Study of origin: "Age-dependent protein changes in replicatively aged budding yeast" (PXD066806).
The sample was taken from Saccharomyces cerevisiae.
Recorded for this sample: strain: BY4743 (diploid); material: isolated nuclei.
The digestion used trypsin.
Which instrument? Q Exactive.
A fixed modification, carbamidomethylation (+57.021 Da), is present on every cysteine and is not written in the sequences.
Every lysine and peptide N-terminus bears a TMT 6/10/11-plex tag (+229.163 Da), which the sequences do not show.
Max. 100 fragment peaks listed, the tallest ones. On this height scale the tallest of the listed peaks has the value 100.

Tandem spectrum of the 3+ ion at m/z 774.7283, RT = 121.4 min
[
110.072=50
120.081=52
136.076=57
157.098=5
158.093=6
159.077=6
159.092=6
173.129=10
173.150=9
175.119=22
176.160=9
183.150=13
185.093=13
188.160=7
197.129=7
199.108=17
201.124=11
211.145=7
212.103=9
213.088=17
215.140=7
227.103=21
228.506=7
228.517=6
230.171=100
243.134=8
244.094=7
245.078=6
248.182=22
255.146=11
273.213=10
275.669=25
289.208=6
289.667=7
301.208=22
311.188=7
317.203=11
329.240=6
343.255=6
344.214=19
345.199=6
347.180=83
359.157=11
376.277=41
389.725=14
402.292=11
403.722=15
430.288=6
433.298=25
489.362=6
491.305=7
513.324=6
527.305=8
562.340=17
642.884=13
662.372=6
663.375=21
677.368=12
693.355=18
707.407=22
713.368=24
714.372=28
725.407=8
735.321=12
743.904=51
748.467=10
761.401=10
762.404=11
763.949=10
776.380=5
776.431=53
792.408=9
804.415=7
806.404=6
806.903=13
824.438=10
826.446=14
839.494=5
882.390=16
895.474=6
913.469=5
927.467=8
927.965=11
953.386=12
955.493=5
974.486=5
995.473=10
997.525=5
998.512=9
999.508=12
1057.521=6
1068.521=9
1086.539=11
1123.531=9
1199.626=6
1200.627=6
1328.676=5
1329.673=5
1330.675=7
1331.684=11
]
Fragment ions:
y1 +K: 376.277
y2 +G: 433.298
y3 +E: 562.340
y4 +D: 677.368
y5 +F: 824.438
y6 +A: 895.474
b1 +A: 301.208
b3 +PE: 527.305
b5 +GE: 713.368
b6 +L: 826.446
a1: 273.213
F immonium: 120.081
whole tag: 230.171
Peptide call: APEGELGDSLQTAFDEGK
Confidence in the match: firm
Mods: only the fixed ones
Theoretical neutral mass: 2321.1793 Da
Intensity explained: 23%
Bonds covered: 10 of 17
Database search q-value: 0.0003
Protein's organism: Saccharomyces cerevisiae
Neutral mass: 2321.163 Da
Order taken from the database: P2-E3, G4-E5, G7-T12